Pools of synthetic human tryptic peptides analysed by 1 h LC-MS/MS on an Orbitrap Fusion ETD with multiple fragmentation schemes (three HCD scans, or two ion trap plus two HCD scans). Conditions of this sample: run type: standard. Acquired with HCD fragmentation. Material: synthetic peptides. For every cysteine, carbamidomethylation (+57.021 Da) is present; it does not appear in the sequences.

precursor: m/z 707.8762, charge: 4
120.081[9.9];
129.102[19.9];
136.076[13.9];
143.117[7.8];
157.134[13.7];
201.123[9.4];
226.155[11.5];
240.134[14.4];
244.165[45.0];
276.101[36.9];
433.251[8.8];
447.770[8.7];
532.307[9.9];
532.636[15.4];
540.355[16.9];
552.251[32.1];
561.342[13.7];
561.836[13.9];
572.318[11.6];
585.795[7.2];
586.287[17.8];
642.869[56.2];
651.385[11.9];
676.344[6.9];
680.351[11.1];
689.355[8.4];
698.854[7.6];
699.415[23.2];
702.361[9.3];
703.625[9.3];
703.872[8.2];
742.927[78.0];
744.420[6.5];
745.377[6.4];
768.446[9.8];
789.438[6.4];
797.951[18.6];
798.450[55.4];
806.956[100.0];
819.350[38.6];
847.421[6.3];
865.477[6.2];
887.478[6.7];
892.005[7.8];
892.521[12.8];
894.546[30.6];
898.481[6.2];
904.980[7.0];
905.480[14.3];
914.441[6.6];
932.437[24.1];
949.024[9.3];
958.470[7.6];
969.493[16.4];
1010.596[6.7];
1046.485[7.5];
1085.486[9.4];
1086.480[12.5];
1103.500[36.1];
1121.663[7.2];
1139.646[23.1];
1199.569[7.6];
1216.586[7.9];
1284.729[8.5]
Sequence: YPLSQDDINGIQSIYGGLPKEPAKPK [0.90]
Modifications: none | Calculated monoisotopic mass: 2827.4756 Da | Measured neutral mass: 2827.476 Da | Residues the ladder does not order: Y1-D7, G16-L18, P19-E21, P22-K24, P25-K26
Identified fragments: 129.102 = y1-H2O, 136.076 = Imm-Y, 201.123 = internal LS, 226.155 = y2-H2O, 244.165 = y2, 447.770 = y8 2+, 540.355 = y5, 561.342 = y11 2+, 642.869 = y12 2+, 651.385 = y6-H2O, 699.415 = y13 2+, 703.625 = precursor-NH3 4+, 703.872 = precursor-NH3 4+ iso1, 742.927 = y14 2+, 797.951 = y15-H2O 2+, 798.450 = y15-NH3 2+, 806.956 = y15 2+, 819.350 = b7, 892.005 = y17 2+, 894.546 = y8, 914.441 = b8-H2O, 932.437 = b8, 949.024 = y18 2+, 1046.485 = b9, 1085.486 = b10-H2O, 1086.480 = b10-NH3, 1103.500 = b10, 1121.663 = y11, 1199.569 = b11-NH3, 1216.586 = b11, 1284.729 = y12